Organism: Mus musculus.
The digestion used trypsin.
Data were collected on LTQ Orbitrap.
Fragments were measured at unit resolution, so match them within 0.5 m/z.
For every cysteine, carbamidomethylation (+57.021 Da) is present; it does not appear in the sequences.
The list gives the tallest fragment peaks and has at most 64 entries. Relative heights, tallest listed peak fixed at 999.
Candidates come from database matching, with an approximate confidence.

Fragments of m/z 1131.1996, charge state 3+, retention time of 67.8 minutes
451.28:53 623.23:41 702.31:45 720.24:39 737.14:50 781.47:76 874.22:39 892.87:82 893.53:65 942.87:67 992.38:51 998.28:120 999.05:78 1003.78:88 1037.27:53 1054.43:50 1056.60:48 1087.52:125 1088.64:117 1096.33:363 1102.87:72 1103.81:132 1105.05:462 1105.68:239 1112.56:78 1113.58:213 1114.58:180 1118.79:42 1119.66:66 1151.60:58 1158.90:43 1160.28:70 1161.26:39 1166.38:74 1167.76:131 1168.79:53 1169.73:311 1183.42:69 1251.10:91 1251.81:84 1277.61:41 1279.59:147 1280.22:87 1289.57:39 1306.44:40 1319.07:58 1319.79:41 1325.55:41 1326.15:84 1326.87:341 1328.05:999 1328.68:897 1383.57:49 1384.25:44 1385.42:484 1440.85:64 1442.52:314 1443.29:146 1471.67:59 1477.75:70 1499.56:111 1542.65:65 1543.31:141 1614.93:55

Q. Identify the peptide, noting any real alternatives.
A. CFSIDNPGYEPEVVAVHPGGDTVAVGGTDGNVR(+6) 99%

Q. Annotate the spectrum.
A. 451.28 y4+; 623.23 b5+; 720.24 b6-NH3+; 781.47 y8+; 892.87 y19++; 998.28 b18-NH3++; 1054.43 b9+; 1056.60 y22++; 1096.33 y23-H2O++; 1105.05 y23++; 1151.60 y12+; 1166.38 b10-NH3+; 1169.73 y24++; 1183.42 b10+; 1251.10 y25++; 1279.59 y26++; 1328.05 y27++; 1385.42 y28++; 1442.52 y29++; 1477.75 y16+; 1499.56 y30++ or b30++; 1542.65 y31++; 1614.93 y17+

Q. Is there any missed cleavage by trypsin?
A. None.

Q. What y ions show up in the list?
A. y4, y8, y12, y16, y17, y19, y22, y23, y24, y25, y26, y27, y28, y29 and y31.